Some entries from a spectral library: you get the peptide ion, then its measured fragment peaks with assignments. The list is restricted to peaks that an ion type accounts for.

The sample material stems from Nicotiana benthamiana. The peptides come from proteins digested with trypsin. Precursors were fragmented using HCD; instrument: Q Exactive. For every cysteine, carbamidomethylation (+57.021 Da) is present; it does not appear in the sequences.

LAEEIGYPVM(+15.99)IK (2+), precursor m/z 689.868
157.133 / 33 (a2), 169.132 / 7 (internal PV-CO), 171.112 / 8 (internal IG), 173.091 / 8 (internal AE-CO), 185.128 / 57 (b2), 197.128 / 15 (internal PV), 201.086 / 16 (internal AE), 231.097 / 9 (internal EE-CO), 241.081 / 9 (internal EE-H2O), 259.092 / 28 (internal EE),
260.196 / 6 (y2), 314.171 / 26 (b3), 330.129 / 18 (internal AEE), 344.163 / 15 (internal PVM(+15.99)), 354.166 / 12 (internal EEI-H2O), 372.175 / 9 (internal EEI), 407.230 / 19 (y3), 415.216 / 10 (a4), 443.212 / 45 (b4), 457.247 / 10 (internal PVM(+15.99)I),
539.353 / 27 (y5-CH4SO), 603.352 / 96 (y5), 702.417 / 9 (y6-CH4SO), 759.439 / 38 (y7-CH4SO), 766.415 / 26 (y6), 823.435 / 100 (y7), 872.524 / 16 (y8-CH4SO), 936.519 / 35 (y8), 1065.566 / 14 (y9), 1194.605 / 8 (y10)
Confidence: firm, 99%

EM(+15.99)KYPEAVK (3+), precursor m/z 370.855
194.090 / 7 (b3-H2O++), 246.181 / 51 (y2), 259.074 / 19 (b2-H2O), 263.156 / 21 (y5-H2O++), 272.160 / 49 (y5++), 298.140 / 59 (internal PEA), 317.219 / 80 (y3), 387.171 / 29 (b3-H2O), 397.208 / 22 (internal PEAV), 417.740 / 10 (y7++),
428.251 / 74 (y4-H2O), 439.203 / 7 (internal M(+15.99)KY), 446.262 / 61 (y4), 543.314 / 75 (y5), 550.234 / 100 (b4-H2O), 647.288 / 8 (b5-H2O), 706.379 / 15 (y6)
Confidence: firm, 99%

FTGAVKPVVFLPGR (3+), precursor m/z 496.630
175.119 / 57 (y1), 221.127 / 50 (a2), 230.112 / 12 (internal TGA), 232.140 / 11 (y2), 249.123 / 13 (b2), 288.134 / 14 (b3-H2O), 329.191 / 58 (y3), 442.278 / 17 (y4), 589.342 / 48 (y5), 688.419 / 18 (y6),
701.405 / 15 (b7), 884.533 / 100 (y8)
Confidence: firm, 99%

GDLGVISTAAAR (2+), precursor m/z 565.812
157.097 / 4 (internal GV), 158.092 / 6 (y1-NH3), 171.113 / 4 (internal LG), 175.119 / 17 (y1), 183.112 / 4 (internal IS-H2O), 201.124 / 8 (internal IS), 258.145 / 4 (a3), 270.181 / 5 (internal LGV), 286.141 / 10 (b3), 315.168 / 6 (a4),
325.152 / 8 (b4-H2O), 343.161 / 23 (b4), 388.231 / 4 (y4), 414.235 / 11 (a5), 442.231 / 14 (b5), 489.278 / 12 (y5), 576.310 / 57 (y6), 689.393 / 100 (y7), 788.464 / 16 (y8), 845.483 / 42 (y9)
Confidence: firm, 99%

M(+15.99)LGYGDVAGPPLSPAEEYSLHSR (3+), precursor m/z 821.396
169.096 / 12 (internal PA), 175.118 / 12 (y1), 226.117 / 16 (internal AGP), 233.131 / 35 (a2), 252.133 / 7 (internal GPP), 261.126 / 37 (b2), 308.195 / 7 (internal PPL), 318.147 / 18 (b3), 385.169 / 9 (internal SPAE), 395.227 / 14 (internal PPLS),
399.210 / 9 (y3), 512.290 / 8 (y4), 594.784 / 27 (y10++), 599.326 / 14 (y5), 653.257 / 9 (b6), 762.384 / 20 (y6), 782.887 / 7 (y14-H2O++), 783.391 / 8 (y14-H2O++ M+1), 791.895 / 76 (y14++), 855.922 / 7 (y16++),
856.421 / 11 (y16++ M+1), 862.377 / 11 (b9-H2O), 880.383 / 29 (b9), 891.429 / 20 (y7), 991.476 / 8 (y19++), 1020.471 / 19 (y8), 1091.513 / 12 (y9), 1101.517 / 8 (y21++), 1188.560 / 100 (y10), 1275.589 / 53 (y11),
1388.667 / 10 (y12), 1485.731 / 37 (y13), 1582.782 / 8 (y14), 1639.793 / 8 (y15)
Confidence: firm, 99%